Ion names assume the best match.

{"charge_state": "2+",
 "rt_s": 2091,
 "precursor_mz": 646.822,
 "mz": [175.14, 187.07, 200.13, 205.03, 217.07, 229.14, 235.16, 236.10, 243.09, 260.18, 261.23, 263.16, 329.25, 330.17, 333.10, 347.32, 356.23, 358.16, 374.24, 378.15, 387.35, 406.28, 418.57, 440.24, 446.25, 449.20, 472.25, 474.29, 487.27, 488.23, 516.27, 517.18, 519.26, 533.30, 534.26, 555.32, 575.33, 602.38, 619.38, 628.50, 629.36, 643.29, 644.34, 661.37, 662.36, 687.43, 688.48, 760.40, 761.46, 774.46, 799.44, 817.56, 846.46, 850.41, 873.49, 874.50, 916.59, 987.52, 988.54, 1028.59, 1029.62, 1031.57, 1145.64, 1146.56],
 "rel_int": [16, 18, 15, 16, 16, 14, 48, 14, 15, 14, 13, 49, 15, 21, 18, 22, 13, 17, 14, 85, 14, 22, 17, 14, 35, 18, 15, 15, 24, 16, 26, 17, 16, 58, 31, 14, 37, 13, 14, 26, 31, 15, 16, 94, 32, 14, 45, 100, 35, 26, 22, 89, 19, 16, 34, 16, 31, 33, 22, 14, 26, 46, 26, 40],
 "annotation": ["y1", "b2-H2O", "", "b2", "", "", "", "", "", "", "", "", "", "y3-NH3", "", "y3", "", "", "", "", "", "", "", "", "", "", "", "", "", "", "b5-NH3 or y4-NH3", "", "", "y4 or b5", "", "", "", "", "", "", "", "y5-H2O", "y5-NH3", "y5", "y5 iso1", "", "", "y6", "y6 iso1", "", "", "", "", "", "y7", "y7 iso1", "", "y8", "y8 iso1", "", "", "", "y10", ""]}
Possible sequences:
  FGTNLVQWGDR, 99%
Chemical formula: C58H85N17O17; Theoretical neutral mass: 1291.6309 Da; Share of listed intensity explained: 35%; Bonds covered: 8 of 10; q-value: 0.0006; Measured neutral mass: 1291.629 Da; Order taken from the database: Q7-W8, G9-D10

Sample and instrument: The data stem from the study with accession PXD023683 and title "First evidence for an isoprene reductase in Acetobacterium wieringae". Sample conditions: organism: enrichment culture (Acetobacterium wieringae and Comamonas sp.); material: cells; medium: H2/bicarbonate minimal medium; treatment: isoprene; time: 10 days. Digestion was done with trypsin. These are HCD spectra acquired on Orbitrap Fusion Lumos. The fragment scans are low resolution (about ±0.5 m/z).